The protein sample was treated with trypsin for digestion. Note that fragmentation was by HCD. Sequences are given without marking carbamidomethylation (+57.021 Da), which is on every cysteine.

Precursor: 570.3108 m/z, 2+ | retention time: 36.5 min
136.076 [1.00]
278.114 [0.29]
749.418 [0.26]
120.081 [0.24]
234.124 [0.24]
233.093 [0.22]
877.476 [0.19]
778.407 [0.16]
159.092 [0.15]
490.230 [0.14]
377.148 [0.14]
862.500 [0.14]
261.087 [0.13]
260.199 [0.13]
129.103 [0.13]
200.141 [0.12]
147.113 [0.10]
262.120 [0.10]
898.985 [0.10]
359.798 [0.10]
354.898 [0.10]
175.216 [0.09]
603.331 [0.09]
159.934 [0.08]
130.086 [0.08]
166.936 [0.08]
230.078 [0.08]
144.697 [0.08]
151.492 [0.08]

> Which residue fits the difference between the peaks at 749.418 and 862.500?
The gap is 113.082, which matches leucine or isoleucine (L/I), residue mass 113.084.

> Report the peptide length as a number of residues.
9 residues long.

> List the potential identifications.
1. YNIFNDIIK (0.98)

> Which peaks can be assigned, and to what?
mz,ion
147.11,y1
260.20,y2
749.42,y6
862.50,y7
278.11,b2
129.10,y1-18
130.09,y1-17
261.09,b2-17
230.08,int ND
234.12,int FN-28
262.12,int FN
377.15,int FND
490.23,int IFND
120.08,immonium F
136.08,immonium Y